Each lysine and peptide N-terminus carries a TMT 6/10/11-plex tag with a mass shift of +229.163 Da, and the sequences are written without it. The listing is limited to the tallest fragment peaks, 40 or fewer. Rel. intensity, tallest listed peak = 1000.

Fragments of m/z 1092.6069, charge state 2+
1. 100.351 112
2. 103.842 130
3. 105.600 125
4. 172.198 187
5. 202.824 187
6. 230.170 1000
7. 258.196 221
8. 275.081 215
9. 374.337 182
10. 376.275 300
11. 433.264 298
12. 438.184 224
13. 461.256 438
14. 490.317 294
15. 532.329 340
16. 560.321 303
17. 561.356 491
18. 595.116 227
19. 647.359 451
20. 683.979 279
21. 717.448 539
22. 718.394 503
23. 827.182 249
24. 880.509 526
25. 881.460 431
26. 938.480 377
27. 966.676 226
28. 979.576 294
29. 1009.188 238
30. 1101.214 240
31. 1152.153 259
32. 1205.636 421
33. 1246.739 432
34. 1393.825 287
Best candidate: SGSVSAYGPGLVYGVANK (prob. 99%)
Modified residues: only the fixed ones | Elemental formula: C93[13C]8H160N22[15N]2O29 | Calculated monoisotopic mass: 2183.1992 Da | Mass error: +0.0 ppm | Share of listed intensity explained: 67% | Bond coverage: 12 of 17 | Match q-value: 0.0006 | Taxon: Canis lupus | Observed mass: 2183.199 Da | Termini: one end was not made by the enzyme
Peak annotations:
tag ion 230.170
y1 376.275
a3 433.264
b3 461.256
y2 490.317
a4 532.329
b4 560.321
y3 561.356
b5 647.359
y5 717.448
b6 718.394
y6 880.509
b7 881.460
b8 938.480
y7 979.576
b11 1205.636
y10 1246.739

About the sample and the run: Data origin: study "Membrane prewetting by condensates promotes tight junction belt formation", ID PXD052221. Species sampled: Canis lupus familiaris. Proteolysis was carried out with trypsin. The instrument used was Orbitrap Fusion Lumos.